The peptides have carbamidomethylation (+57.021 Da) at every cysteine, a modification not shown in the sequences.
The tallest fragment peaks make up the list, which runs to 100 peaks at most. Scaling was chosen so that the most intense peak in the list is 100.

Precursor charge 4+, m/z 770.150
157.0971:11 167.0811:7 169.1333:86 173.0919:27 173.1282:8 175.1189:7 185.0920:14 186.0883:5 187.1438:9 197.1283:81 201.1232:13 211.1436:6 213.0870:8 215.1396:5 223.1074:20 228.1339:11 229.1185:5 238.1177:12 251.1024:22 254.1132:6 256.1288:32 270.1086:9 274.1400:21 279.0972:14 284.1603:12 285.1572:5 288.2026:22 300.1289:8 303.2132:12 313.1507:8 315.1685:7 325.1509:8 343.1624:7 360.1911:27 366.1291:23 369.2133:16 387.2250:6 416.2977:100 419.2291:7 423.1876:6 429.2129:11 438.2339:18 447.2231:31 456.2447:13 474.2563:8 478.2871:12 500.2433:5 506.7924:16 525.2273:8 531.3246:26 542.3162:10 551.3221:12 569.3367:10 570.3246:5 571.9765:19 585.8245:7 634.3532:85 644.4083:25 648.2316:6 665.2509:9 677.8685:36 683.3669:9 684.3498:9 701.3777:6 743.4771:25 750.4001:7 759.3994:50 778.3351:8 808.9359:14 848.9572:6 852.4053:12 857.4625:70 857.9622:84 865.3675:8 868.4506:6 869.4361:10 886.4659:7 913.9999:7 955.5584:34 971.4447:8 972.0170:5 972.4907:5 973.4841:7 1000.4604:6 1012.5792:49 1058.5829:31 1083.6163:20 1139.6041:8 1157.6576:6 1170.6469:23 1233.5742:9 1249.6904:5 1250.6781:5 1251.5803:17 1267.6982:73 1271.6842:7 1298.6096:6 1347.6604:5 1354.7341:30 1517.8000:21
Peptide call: TATLSLNGQSYDLPVYSPSAGPDVIDIRK (confident, 99%)
PTMs: none
Formula: C136H217N35O46
Monoisotopic mass: 3076.5717 Da
Intensity explained: 85%
Cleavages seen: 22 of 28
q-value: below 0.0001
Protein match: Citrate synthase (gltA, Q5LRH1)
Position in protein: 7-35
Organism: Ruegeria pomeroyi
Precursor neutral mass: 3076.571 Da
Residues the ladder does not order: T1-A2, L6-N7, G8-Q9, Y11-D12, P22-D23, R28-K29
Interpreted peaks:
  157.10 int SP-28
  167.08 int SP-18
  169.13 int PV-28
  173.09 b2
  173.13 int LS-28
  185.09 int SP
  186.09 int GQ
  187.14 int TL-28
  197.13 int PV
  201.12 int LS
  211.14 int LP
  213.09 int PD
  215.14 int TL
  223.11 int SY-28
  228.13 int LN
  229.12 int DL
  251.10 int SY
  256.13 b3-18
  270.11 int GPD
  274.14 b3
  279.10 int YD
  285.16 int LNG
  300.13 int NGQ
  303.21 y2
  313.15 int PSAG
  315.17 int SLN
  343.16 int SPSA
  360.19 int PVY
  366.13 int SYD
  369.21 b4-18
  387.23 b4
  416.30 y3
  447.22 int PVYS
  456.24 b5-18
  474.26 b5
  478.29 y8^2
  506.79 y9^2
  525.23 int PSAGPD
  531.32 y4
  542.32 y10^2
  571.98 y16^3
  585.82 y11^2
  634.35 y12^2
  644.41 y5
  677.87 y13^2
  683.37 b7-18
  684.35 b7-17
  701.38 b7
  743.48 y6
  750.40 y14-18^2
  759.40 y14^2
  808.94 y15^2
  848.96 y16-17^2
  857.46 y16^2
  857.96 y16^2 13C
  868.45 b9-18
  869.44 b9-17
  886.47 b9
  914.00 y17^2
  955.56 y8
  973.48 b10
  1012.58 y9
  1083.62 y10
  1170.65 y11
  1233.57 b12-18
  1249.69 y12-18
  1250.68 y12-17
  1251.58 b12
  1267.70 y12
  1354.73 y13
  1517.80 y14

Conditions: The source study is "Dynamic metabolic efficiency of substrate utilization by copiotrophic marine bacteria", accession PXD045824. The study covers Alteromonas macleodii and Ruegeria pomeroyi DSS-3. Conditions of this sample: strain: DSS-3; material: cells; medium: acetate. Digested with trypsin. The instrument was Orbitrap Fusion.